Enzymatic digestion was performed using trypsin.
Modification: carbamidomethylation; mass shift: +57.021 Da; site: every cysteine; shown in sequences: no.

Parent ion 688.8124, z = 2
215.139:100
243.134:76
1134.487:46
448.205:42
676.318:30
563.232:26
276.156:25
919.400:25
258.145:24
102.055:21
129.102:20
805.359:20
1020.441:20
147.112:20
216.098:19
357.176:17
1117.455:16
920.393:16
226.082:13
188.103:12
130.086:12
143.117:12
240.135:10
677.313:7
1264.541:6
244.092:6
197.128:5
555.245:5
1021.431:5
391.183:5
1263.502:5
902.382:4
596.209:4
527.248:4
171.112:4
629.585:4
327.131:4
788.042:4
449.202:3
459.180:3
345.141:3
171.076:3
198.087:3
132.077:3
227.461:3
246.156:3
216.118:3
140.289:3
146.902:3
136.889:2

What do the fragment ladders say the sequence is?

Neutral mass 1375.610 Da (precursor m/z 688.8124, 2+).

Take water plus a proton (19.018) as the start and read the y series from the C-terminus:
y1 147.112: +128.094 = K
y2 276.156: +129.044 = E
y3 391.183: +115.027 = D
y4 448.205: +57.022 = G
y5 563.232: +115.027 = D
y6 676.318: +113.086 = L/I
y7 805.359: +129.041 = E
y8 919.400: +114.041 = N
y9 1020.441: +101.041 = T
y10 1134.487: +114.046 = N
MH+ exceeds the last y ion by 242.13, corresponding to a gap, perhaps E + L/I, or K + N

Here is the b series, read from the N-terminus and starting from a proton (1.007):
b2 243.134: +242.127 = a gap, perhaps E + L/I, or K + N
b3 357.176: +114.042 = N

These singly charged ions give only part of the sequence: (242.127 Da)NTNELDGDEK. L is written for L/I.

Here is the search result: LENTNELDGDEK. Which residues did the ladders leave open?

The gap of 242.127 is LE, calculated 242.127.
Total: 1375.610 Da calculated, 1375.610 Da from the precursor.

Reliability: confident
Peak annotations: 215.139 a2, 243.134 b2, 1134.487 y10, 448.205 y4, 676.318 y6, 563.232 y5, 276.156 y2, 919.400 y8, 258.145 y2-H2O, 102.055 immonium E, 129.102 y1-H2O, 805.359 y7, 1020.441 y9, 147.112 y1, 216.098 int(NT), 357.176 b3, 1117.455 y10-NH3, 226.082 int(EN-H2O), 188.103 int(NT-CO), 130.086 y1-NH3, 244.092 int(EN), 555.245 b5-NH3, 391.183 y3, 902.382 y8-NH3, 327.131 int(ENT-H2O), 459.180 int(ENTN), 345.141 int(ENT), 198.087 int(NT-H2O)